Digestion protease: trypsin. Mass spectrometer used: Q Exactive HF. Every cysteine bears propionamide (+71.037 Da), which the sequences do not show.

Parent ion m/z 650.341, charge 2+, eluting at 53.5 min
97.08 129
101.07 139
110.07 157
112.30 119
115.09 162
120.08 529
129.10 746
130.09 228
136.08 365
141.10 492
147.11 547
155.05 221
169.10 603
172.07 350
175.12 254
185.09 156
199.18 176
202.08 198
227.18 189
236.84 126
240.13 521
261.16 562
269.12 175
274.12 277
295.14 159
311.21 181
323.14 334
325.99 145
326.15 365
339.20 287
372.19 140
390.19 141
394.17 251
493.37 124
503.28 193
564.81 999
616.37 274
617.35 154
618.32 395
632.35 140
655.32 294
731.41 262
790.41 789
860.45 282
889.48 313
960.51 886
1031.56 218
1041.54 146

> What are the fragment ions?
y1-H2O = 129.10; y1-NH3 = 130.09; int. PA-CO = 141.10; y1 = 147.11; b2-NH3 = 155.05; int. PA = 169.10; b2 = 172.07; int. LL-CO = 199.18; int. LL = 227.18; int. PAA = 240.13; y2 = 261.16; b3 = 269.12; int. VC = 274.12; b4-NH3 = 323.14; int. PAAV = 339.20; y3-H2O = 372.19; y3 = 390.19; b5-NH3 = 394.17; y4 = 503.28; y10++ = 564.81; y5 = 616.37; y6 = 790.41; y7 = 889.48; y8 = 960.51; y9 = 1031.56

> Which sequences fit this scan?
GNPAAVCLLENK - near certain, 99%

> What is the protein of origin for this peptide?
Phenazine biosynthesis-like domain-containing protein (PBLD, Q2HJF4), residues 18 to 29.